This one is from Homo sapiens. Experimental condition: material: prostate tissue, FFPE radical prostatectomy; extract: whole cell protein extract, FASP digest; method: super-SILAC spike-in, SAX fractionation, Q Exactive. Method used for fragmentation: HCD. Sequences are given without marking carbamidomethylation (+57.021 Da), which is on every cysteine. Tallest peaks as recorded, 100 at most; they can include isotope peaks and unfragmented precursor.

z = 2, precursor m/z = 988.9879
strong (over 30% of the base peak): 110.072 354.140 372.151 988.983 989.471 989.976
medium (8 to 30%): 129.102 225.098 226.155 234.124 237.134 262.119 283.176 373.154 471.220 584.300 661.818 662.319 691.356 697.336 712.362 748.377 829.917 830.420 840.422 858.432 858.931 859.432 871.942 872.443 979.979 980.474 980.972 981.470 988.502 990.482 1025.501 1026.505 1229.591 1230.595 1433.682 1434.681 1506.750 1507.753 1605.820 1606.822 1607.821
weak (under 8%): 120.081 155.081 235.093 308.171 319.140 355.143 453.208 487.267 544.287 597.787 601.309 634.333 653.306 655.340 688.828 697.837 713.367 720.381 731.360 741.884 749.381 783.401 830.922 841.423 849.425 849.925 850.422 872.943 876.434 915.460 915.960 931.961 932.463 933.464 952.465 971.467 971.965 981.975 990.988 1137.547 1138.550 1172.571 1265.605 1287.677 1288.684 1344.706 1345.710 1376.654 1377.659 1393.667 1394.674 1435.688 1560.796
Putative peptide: NFGPKGFGFGQGAGALVHSE
Confidence in the match: high, 99%
Modifications: none
Precursor mass error: +3.6 ppm
Matched intensity: 81%
Bond coverage: 17 of 19
From protein: Cysteine and glycine-rich protein 1 (CSRP1, P21291)
Organism: Homo sapiens
Order not shown by the fragments: P4-K5, G10-Q11
Annotation: 235.093 is y2, 372.151 is y3, 471.220 is y4, 584.300 is y5, 655.340 is y6, 712.362 is y7, 783.401 is y8, 840.422 is y9, 1025.501 is y11, 1172.571 is y12, 1229.591 is y13, 1376.654 is y14, 688.828 is y14++, 1433.682 is y15, 829.917 is y17++, 858.432 is y18++, 931.961 is y19++, 262.119 is b2, 319.140 is b3, 544.287 is b5, 601.309 is b6, 748.377 is b7, 952.465 is b9, 1137.547 is b11, 597.787 is b12++, 1265.605 is b13, 661.818 is b14++, 1393.667 is b15, 697.336 is b15++, 1506.750 is b16, 1605.820 is b17, 871.942 is b18++, 915.460 is b19++, 354.140 is y3-H2O, 453.208 is y4-H2O, 849.425 is y18-H2O++, 653.306 is b14-NH3++, 234.124 is a2, 720.381 is a7, 979.979 is precursor-H2O++, 980.474 is precursor-NH3++, 988.983 is precursor++, 155.081 is int. GP, 225.098 is int. HS, 226.155 is int. PK, 237.134 is int. VH, 283.176 is int. GPK, 487.267 is int. PKGFG, 634.333 is int. PKGFGF, 110.072 is immonium H, 120.081 is immonium F, 355.143 is y3-H2O M+1, 373.154 is y3 M+1, 662.319 is b14++ M+1, 697.837 is b15++ M+1, 713.367 is y7 M+1, 749.381 is b7 M+1, 830.420 is y17++ M+1, 830.922 is y17++ M+2, 841.423 is y9 M+1, 849.925 is y18-H2O++ M+1, 850.422 is y18-H2O++ M+2, 858.931 is y18++ M+1, 859.432 is y18++ M+2, 872.443 is b18++ M+1, 872.943 is b18++ M+2, 915.960 is b19++ M+1, 932.463 is y19++ M+1, 980.972 is precursor-NH3++ M+1, 981.470 is precursor-NH3++ M+2, 981.975 is precursor-NH3++ M+3, 1026.505 is y11 M+1, 1138.550 is b11 M+1, 1230.595 is y13 M+1, 1377.659 is y14 M+1, 1394.674 is b15 M+1, 1434.681 is y15 M+1, 1435.688 is y15 M+2, 1507.753 is b16 M+1, 1606.822 is b17 M+1, 1607.821 is b17 M+2